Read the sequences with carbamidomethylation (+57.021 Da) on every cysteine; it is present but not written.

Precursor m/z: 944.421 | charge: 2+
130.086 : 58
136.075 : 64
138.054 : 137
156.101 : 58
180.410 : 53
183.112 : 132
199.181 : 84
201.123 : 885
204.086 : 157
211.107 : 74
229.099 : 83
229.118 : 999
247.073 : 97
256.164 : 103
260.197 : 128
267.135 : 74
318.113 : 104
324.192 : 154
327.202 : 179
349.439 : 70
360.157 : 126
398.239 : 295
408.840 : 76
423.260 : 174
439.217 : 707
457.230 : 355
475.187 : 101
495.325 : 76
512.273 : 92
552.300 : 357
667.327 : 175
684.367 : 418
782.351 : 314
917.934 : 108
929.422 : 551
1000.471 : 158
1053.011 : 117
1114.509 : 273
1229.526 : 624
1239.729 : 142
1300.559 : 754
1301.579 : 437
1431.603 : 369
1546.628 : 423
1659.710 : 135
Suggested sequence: EVLDMADNAFDDEYLK, 0.99
PTMs: none
Calculated monoisotopic mass: 1886.8244 Da
Matched intensity: 73%
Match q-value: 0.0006
Species: Homo sapiens
Observed mass: 1886.827 Da
Peptide ends: one end was not made by the enzyme
Assigned peaks:
130.086 : 58 [y1-NH3]
136.075 : 64 [imm Y]
138.054 : 137 [n/a]
156.101 : 58 [n/a]
180.410 : 53 [n/a]
183.112 : 132 [n/a]
199.181 : 84 [n/a]
201.123 : 885 [a2]
204.086 : 157 [n/a]
211.107 : 74 [b2-H2O]
229.099 : 83 [n/a]
229.118 : 999 [b2]
247.073 : 97 [internal DM]
256.164 : 103 [n/a]
260.197 : 128 [y2]
267.135 : 74 [n/a]
318.113 : 104 [internal DMA]
324.192 : 154 [b3-H2O]
327.202 : 179 [n/a]
349.439 : 70 [n/a]
360.157 : 126 [internal LDM]
398.239 : 295 [n/a]
408.840 : 76 [n/a]
423.260 : 174 [y3]
439.217 : 707 [b4-H2O]
457.230 : 355 [b4]
475.187 : 101 [n/a]
495.325 : 76 [n/a]
512.273 : 92 [n/a]
552.300 : 357 [y4]
667.327 : 175 [y5]
684.367 : 418 [n/a]
782.351 : 314 [y6]
917.934 : 108 [n/a]
929.422 : 551 [y7]
1000.471 : 158 [y8]
1053.011 : 117 [n/a]
1114.509 : 273 [y9]
1229.526 : 624 [y10]
1239.729 : 142 [n/a]
1300.559 : 754 [y11]
1301.579 : 437 [n/a]
1431.603 : 369 [y12]
1546.628 : 423 [y13]
1659.710 : 135 [y14]

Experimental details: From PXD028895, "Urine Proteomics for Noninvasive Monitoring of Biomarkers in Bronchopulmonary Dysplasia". The specimen is from Homo sapiens. Sample details: material: urine; time: within 72 hours of birth; extract: MStern Blotting tryptic digest. Cleavage enzyme: trypsin. Measured on Q Exactive (HCD).